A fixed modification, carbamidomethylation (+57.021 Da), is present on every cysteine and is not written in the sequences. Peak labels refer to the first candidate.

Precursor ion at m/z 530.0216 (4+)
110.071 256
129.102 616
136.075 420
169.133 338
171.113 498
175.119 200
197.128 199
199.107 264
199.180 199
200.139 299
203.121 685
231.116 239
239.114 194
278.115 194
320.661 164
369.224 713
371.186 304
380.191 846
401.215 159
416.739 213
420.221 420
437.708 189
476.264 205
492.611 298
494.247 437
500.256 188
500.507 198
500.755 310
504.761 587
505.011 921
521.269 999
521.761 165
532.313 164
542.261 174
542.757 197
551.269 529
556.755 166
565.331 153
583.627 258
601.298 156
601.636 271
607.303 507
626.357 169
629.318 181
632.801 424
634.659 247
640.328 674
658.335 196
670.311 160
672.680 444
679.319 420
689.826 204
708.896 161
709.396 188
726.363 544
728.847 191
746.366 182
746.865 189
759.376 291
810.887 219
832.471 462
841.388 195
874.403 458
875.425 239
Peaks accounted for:
  175.119 y1 +R
  420.221 y4 +STG
  521.269 y5 +T
  658.335 y6 +H
  759.376 y7 +T
  380.191 y7++
  874.403 y8 +D
  437.708 y8++
  494.247 y9++ +L
  551.269 y10++ +N
  632.801 y11++ +Y
  689.826 y12++ +N
  746.366 y13++ +L
  810.887 y14++ +E
  583.627 y15+++ +K
  607.303 y16+++ +A
  640.328 y17+++ +V
  672.680 y18+++ +P
  504.761 y18++++
  199.107 b2 +TP
  626.357 b6
  629.318 b17+++
  320.661 y6-H2O++
  371.186 y7-H2O++
  542.261 y10-H2O++
  542.757 y10-NH3++
  500.256 b9-NH3++
  171.113 a2
  169.133 PV-CO internal
  197.128 PV internal
  200.139 AK internal
  239.114 TH internal
  278.115 NY internal
  110.071 imm H
  136.075 imm Y
  505.011 y18++++ isotope
  746.865 y13++ isotope
Suggested sequence: TPVAKELNYNLDTHTSTGR 99%
Mods: none
Formula: C90H145N27O32
Bond coverage: 17 of 18
Protein: Protein diaphanous homolog 3 (DIAPH3, Q9NSV4)
Protein positions: 1130-1148
Species: Homo sapiens

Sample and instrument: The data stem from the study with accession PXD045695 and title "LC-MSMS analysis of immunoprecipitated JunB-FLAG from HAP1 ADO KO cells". The sample was taken from Homo sapiens. Conditions of this sample: strain: HAP1; material: cells; genotype: ADO knockout, transfected with JUNB-FLAG plasmid; health: chronic myelogenous leukemia derived cell line; treatment: non-targeting control siRNA; dose: 25 nM siRNA; medium: IMDM; extract: JUNB-FLAG immunoprecipitation (Flag-Trap), Arg-C digest. For these measurements the instrument was Orbitrap Eclipse and fragmentation was done by HCD.